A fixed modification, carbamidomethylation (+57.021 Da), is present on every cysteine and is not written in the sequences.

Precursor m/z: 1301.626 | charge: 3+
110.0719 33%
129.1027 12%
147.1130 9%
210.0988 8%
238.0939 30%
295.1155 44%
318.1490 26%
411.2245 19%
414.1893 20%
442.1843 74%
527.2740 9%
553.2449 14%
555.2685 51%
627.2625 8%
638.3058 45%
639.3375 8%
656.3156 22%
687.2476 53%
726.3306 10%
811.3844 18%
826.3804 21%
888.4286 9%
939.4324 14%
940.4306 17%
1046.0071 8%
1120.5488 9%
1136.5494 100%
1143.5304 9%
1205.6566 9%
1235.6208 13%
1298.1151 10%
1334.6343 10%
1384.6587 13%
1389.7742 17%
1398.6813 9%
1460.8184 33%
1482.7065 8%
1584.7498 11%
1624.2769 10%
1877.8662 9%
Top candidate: (carb)-GHGFITPADGGPDIFLHISDVEGEYVPVEGDEVTYK
Confidence: high, 90%
Modified residues: carbamylation on the N-terminus; Formula: C176H256N42O59; Monoisotopic mass: 3901.8323 Da; Cleavages seen: 17 of 35; Order taken from the database: G1-H2, P7-D9, G10-H17, I18-D20, V21-E22, G23-E24, P27-V28, G30-D31, E32-V33, T34-Y35
Fragment matches: 110.0719 (imm H), 129.1027 (y1-H2O), 147.1130 (y1), 210.0988 (a2), 238.0939 (b2), 295.1155 (b3), 411.2245 (y3), 414.1893 (a4), 442.1843 (b4), 527.2740 (a5), 555.2685 (b5), 627.2625 (int(PVEGDE)), 638.3058 (b6-H2O), 639.3375 (y5), 656.3156 (b6), 811.3844 (y7), 888.4286 (b17++), 939.4324 (b9), 940.4306 (y8), 1046.0071 (b20++), 1136.5494 (y10), 1235.6208 (y11), 1334.6343 (b25++), 1398.6813 (y12), 1482.7065 (y27++), 1584.7498 (y14), 1624.2769 (y30++)

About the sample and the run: The sample originates from Homo sapiens. Sample details: material: kidney tissue; method: LC-MS/MS, Q Exactive HF. The peptides come from proteins digested with trypsin. The technique used to fragment the peptides was HCD.